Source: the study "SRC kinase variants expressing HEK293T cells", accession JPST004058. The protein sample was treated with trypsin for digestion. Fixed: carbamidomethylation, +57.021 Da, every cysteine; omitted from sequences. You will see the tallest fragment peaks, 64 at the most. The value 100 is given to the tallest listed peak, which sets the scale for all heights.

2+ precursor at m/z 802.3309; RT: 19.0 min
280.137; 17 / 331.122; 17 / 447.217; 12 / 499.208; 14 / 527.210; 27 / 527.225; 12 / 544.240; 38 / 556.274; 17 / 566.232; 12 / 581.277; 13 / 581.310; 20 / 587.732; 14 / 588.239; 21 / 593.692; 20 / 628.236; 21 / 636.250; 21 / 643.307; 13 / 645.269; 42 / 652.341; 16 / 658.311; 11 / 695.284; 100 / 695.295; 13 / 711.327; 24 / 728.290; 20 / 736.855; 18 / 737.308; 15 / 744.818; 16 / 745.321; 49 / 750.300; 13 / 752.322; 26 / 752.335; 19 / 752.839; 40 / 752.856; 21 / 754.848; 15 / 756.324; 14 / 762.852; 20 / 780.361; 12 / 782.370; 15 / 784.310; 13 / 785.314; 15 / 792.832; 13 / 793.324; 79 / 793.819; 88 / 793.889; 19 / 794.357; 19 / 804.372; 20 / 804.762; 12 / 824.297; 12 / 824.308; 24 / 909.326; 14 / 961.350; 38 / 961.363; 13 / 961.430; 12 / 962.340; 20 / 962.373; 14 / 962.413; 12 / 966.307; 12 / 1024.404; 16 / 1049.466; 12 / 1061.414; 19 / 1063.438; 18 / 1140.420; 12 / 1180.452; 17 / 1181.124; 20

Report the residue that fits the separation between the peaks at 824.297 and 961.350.
A gap of 137.053 fits histidine (H), residue mass 137.059.

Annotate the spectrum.
y(4) = 581.277; y(5) = 824.297; y(6) = 961.350; y(8) 2+ = 587.732; y(10) 2+ = 695.284; y(11) 2+ = 744.818; b(5) = 544.240; b(6) = 643.307; b(7) = 780.361; y(9)-NH3 2+ = 636.250; b(5)-NH3 = 527.210; prec-H2O 2+ = 793.324; prec-NH3 2+ = 793.819

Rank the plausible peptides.
#1 DVTNNVHY[Phospho]ENYR (strong)
#2 DVTNNVHYENY[Phospho]R (very weak)

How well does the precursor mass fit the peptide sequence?
The theoretical m/z is 802.3305, which gives an error of +0.5 ppm.

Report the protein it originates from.
Septin-7 (SEPTIN7, Q16181), residues 299 to 310.

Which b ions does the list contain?
b5, b6 and b7.